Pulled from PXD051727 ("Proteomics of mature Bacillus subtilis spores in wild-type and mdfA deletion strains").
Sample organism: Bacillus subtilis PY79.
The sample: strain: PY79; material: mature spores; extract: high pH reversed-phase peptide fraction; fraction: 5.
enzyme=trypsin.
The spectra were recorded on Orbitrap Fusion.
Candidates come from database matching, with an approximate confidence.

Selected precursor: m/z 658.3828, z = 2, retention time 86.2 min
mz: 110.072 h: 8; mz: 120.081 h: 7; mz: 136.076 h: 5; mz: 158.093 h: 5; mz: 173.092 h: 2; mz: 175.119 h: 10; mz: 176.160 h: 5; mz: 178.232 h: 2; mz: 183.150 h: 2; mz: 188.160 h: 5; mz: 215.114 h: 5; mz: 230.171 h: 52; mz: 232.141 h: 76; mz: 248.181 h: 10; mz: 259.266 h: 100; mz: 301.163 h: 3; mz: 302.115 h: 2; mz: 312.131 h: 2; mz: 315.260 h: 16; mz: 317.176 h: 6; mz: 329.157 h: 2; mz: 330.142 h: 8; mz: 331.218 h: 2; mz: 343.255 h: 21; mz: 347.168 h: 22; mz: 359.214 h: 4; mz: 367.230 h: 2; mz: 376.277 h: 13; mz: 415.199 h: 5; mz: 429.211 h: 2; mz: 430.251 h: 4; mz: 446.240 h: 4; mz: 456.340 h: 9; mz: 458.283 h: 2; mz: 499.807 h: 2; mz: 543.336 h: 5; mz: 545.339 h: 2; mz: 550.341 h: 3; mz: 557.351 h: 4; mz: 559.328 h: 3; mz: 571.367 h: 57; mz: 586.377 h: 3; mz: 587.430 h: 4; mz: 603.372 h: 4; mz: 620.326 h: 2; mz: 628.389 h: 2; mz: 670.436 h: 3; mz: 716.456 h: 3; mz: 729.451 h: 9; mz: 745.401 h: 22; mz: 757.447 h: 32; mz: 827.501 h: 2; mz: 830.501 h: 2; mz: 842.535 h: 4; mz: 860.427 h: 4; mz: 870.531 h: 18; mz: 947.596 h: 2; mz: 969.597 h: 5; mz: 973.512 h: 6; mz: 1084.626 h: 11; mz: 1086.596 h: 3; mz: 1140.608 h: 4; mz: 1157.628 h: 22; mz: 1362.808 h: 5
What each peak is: 175.119 is y1, 232.141 is y2, 347.168 is y3, 446.240 is y4, 745.401 is y6, 860.427 is y7, 973.512 is y8, 343.255 is b1, 456.340 is b2, 571.367 is b3, 757.447 is b4, 870.531 is b5, 969.597 is b6, 1084.626 is b7, 158.093 is y1-NH3, 215.114 is y2-NH3, 329.157 is y3-H2O, 330.142 is y3-NH3, 429.211 is y4-NH3, 315.260 is a1, 729.451 is a4, 842.535 is a5, 302.115 is internal DW, 415.199 is internal IDW, 230.171 is whole tag
Putative peptide: (+229.16)-IIDWIVN(+0.98)GR [confident]
Elemental formula: C58[13C]4H99N14[15N]O16
Precursor mass error: +0.9 ppm
Intensity explained: 61%
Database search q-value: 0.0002
Precursor neutral mass: 1314.751 Da
Order not shown by the fragments: none